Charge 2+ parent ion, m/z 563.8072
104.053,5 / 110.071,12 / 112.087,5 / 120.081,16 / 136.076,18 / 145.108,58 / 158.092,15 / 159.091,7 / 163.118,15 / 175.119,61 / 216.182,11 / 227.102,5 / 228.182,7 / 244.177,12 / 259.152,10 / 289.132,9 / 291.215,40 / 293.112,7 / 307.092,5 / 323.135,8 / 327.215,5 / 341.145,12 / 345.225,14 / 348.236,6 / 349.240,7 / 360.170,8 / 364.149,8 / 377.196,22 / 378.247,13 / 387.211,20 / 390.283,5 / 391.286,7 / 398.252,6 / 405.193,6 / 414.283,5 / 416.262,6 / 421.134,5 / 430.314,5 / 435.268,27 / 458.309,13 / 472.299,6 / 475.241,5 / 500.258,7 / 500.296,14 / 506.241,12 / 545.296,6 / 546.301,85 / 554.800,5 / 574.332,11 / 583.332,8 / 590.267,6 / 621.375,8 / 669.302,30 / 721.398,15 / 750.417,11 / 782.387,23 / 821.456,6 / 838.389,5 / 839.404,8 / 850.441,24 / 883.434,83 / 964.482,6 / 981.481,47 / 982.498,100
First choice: (+144.10)-VTIYEAMR
P(correct): 99%
Also possible: none found
Modified residues: an iTRAQ 4-plex tag on the N-terminus
Mass error: +2.2 ppm
Intensity explained: 42%
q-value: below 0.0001
Protein: Plectin (Plec, Q9QXS1)
Species: Mus musculus
Measured neutral mass: 1125.600 Da
Marked peaks: 104.053 = Imm-M, 112.087 = Imm-R-NH3, 136.076 = Imm-Y, 145.108 = whole tag, 158.092 = y1-NH3, 175.119 = y1, 216.182 = a1, 244.177 = b1, 289.132 = y2-NH3, 327.215 = b2-H2O, 345.225 = b2, 360.170 = y3-NH3, 364.149 = internal YEA, 377.196 = y3, 430.314 = a3, 458.309 = b3, 506.241 = y4, 554.800 = parent-H2O++, 621.375 = b4, 669.302 = y5, 750.417 = b5, 782.387 = y6, 821.456 = b6, 883.434 = y7

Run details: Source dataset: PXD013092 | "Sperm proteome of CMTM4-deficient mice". Sampled organism(s): Mus musculus. Recorded for this sample: material: sperm; itraq mix: Cmtm4 knockout and wild type. Protein digestion was performed with trypsin. Note that the instrument was Q Exactive.